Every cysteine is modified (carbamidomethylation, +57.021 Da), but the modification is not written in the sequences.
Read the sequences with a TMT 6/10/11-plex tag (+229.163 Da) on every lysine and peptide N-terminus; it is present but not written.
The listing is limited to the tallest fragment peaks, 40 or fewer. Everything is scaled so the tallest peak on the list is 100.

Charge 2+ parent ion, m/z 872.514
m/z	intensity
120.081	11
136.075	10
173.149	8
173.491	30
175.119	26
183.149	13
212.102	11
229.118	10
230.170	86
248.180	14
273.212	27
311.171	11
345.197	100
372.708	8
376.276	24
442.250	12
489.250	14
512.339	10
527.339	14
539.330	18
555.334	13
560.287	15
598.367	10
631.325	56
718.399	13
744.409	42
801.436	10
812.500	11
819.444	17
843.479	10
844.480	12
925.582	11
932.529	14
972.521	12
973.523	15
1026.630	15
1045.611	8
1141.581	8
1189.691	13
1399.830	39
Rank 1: DPIYTIITPNVLR
Confidence: very high
Modifications: only the fixed ones
Molecular formula: C78[13C]4H135N18[15N]O22
Calculated monoisotopic mass: 1743.0134 Da
Explained intensity: 55%
Backbone bonds with an ion: 9 of 12
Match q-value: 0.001
Termini: one end was not made by the enzyme
Fragment matches: 345.197 -> b1; 230.170 -> intact tag; 1399.830 -> y12; 175.119 -> y1; 819.444 -> b5; 1026.630 -> y9; 527.339 -> a3; 932.529 -> b6; 555.334 -> b3; 718.399 -> b4; 1189.691 -> y10; 442.250 -> b2; 925.582 -> y8; 212.102 -> int PN; 311.171 -> int PNV; 812.500 -> y7; 801.436 -> b5-H2O; 598.367 -> y5; 136.075 -> Imm-Y; 1045.611 -> b7

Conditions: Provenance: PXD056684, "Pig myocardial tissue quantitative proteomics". Derived from Sus scrofa domesticus. Conditions of this sample: strain: Large White; material: myocardial tissue. Digestion: trypsin. Setup: Orbitrap Fusion, HCD.